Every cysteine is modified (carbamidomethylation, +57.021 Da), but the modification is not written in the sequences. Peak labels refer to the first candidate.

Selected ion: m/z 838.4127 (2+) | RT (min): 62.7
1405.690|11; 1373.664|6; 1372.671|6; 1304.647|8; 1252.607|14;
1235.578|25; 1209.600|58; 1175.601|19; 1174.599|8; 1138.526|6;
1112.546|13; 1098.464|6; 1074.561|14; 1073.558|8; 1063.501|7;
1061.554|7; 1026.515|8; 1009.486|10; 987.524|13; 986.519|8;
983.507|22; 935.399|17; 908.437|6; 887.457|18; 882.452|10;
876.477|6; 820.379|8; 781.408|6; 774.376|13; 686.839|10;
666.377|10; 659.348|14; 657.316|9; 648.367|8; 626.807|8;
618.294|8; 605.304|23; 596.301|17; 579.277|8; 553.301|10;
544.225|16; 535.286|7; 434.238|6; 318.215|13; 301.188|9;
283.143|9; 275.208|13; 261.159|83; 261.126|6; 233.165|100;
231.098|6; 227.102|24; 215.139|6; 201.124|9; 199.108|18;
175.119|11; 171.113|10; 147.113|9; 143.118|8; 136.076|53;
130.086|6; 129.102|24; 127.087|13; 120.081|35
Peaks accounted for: nothing assigned
Sequence: no reliable match
Precursor neutral mass: 1674.811 Da

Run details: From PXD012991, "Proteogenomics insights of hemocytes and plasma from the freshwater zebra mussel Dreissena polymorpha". The sample is from Dreissena polymorpha. Proteolysis was carried out with trypsin. The peptides were measured on Q Exactive.